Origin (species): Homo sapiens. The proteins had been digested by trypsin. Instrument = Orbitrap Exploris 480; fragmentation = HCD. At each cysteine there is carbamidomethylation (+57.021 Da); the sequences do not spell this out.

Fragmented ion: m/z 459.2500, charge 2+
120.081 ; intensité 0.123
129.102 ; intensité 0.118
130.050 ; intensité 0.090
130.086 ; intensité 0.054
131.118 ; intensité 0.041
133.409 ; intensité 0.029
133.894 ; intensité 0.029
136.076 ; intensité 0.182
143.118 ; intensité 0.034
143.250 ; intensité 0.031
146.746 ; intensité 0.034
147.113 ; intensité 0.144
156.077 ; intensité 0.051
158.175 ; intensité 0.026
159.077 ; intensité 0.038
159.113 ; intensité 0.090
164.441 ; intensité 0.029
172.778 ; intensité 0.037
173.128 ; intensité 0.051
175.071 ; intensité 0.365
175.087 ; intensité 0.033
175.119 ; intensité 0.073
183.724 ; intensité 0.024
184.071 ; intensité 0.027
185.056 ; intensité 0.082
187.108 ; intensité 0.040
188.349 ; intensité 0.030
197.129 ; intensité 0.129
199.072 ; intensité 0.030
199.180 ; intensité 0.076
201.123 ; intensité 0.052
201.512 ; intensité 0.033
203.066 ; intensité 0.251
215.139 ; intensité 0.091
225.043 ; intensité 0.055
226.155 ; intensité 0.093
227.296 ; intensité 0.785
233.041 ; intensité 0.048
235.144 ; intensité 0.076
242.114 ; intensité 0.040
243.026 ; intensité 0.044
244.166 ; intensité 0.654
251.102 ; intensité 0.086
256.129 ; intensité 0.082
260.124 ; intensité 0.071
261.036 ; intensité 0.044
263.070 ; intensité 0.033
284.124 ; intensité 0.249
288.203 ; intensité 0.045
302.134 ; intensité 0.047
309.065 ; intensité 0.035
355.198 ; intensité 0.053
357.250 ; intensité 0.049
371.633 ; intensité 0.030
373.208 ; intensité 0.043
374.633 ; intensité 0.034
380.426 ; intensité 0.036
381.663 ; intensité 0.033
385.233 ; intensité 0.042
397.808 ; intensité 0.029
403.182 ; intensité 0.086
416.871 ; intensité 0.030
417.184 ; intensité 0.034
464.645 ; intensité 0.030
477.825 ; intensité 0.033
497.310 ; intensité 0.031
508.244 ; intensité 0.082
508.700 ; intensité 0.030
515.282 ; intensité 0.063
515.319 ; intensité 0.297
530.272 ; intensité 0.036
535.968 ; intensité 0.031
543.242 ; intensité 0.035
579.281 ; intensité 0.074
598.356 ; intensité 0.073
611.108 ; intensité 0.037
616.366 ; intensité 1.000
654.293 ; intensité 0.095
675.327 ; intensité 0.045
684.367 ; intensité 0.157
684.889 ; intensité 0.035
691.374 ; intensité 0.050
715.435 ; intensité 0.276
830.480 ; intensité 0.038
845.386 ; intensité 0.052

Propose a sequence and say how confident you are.
DSVTGTLPK
Confidence: high, 99%

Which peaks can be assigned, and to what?
129.102 y1-H2O
130.086 y1-NH3
147.113 y1
159.077 internal TG
159.113 internal SV-CO
173.128 internal VT-CO
175.071 a2
185.056 b2-H2O
187.108 internal SV
197.129 internal TL-H2O
201.123 internal VT
203.066 b2
215.139 internal TL
226.155 y2-H2O
242.114 internal TGT-H2O
244.166 y2
260.124 internal TGT
284.124 b3-H2O
302.134 b3
357.250 y3
373.208 internal TGTL
403.182 b4
497.310 y5-H2O
515.319 y5
543.242 b6-H2O
598.356 y6-H2O
616.366 y6
715.435 y7

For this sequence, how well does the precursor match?
The error is -1.2 ppm, given a calculated m/z of 459.2506.

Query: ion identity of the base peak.
Identity of m/z 616.366: y6 - the last 6 residues (TGTLPK), charge 1+.

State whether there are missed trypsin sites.
The peptide contains none.